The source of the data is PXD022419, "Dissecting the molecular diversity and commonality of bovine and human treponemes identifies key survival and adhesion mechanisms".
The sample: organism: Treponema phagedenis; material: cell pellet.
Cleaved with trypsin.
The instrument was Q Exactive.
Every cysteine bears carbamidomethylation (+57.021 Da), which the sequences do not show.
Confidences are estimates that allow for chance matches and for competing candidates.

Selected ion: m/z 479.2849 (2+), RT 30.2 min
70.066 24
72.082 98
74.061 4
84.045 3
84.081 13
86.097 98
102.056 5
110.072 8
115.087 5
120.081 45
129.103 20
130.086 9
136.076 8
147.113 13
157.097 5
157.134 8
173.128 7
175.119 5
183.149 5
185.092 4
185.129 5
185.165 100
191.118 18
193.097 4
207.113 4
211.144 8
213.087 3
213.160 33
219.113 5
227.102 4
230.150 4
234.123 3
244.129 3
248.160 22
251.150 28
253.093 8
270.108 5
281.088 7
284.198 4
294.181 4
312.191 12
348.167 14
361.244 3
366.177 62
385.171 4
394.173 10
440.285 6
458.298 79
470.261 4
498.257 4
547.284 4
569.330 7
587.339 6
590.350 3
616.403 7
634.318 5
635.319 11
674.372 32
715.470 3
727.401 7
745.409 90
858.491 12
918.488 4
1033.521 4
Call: VLASEPLTK, probability 0.99
Modifications: none; Elemental formula: C43H76N10O14; Theoretical neutral mass: 956.5542 Da; Precursor mass error: +1.0 ppm; Intensity explained: 70%; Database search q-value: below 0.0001; From protein: Uronate isomerase (uxaC, A0A0B7H3E9); Location: 259-267
Annotated peaks:
70.066 24 Imm-P
72.082 98 Imm-V
74.061 4 Imm-T
84.045 3 Imm-E-H2O
84.081 13 Imm-K-NH3
86.097 98 Imm-L/I
102.056 5 Imm-E
110.072 8 n/a
115.087 5 n/a
120.081 45 n/a
129.103 20 y1-H2O+
130.086 9 y1-NH3+
136.076 8 n/a
147.113 13 y1+
157.097 5 n/a
157.134 8 LA-CO internal
173.128 7 n/a
175.119 5 n/a
183.149 5 PL-CO internal
185.092 4 n/a
185.129 5 LA internal
185.165 100 a2+
191.118 18 n/a
193.097 4 n/a
207.113 4 n/a
211.144 8 PL internal
213.087 3 n/a
213.160 33 b2+
219.113 5 n/a
227.102 4 EP internal
230.150 4 y2-H2O+
234.123 3 n/a
244.129 3 n/a
248.160 22 y2+
251.150 28 n/a
253.093 8 n/a
270.108 5 n/a
281.088 7 n/a
284.198 4 b3+
294.181 4 PLT-H2O internal
312.191 12 PLT internal
348.167 14 n/a
361.244 3 y3+
366.177 62 n/a
385.171 4 ASEP internal
394.173 10 n/a
440.285 6 y4-H2O+
458.298 79 y4+
470.261 4 n/a
498.257 4 n/a
547.284 4 n/a
569.330 7 y5-H2O+
587.339 6 y5+
590.350 3 n/a
616.403 7 n/a
634.318 5 n/a
635.319 11 n/a
674.372 32 y6+
715.470 3 n/a
727.401 7 y7-H2O+
745.409 90 y7+
858.491 12 y8+
918.488 4 n/a
1033.521 4 n/a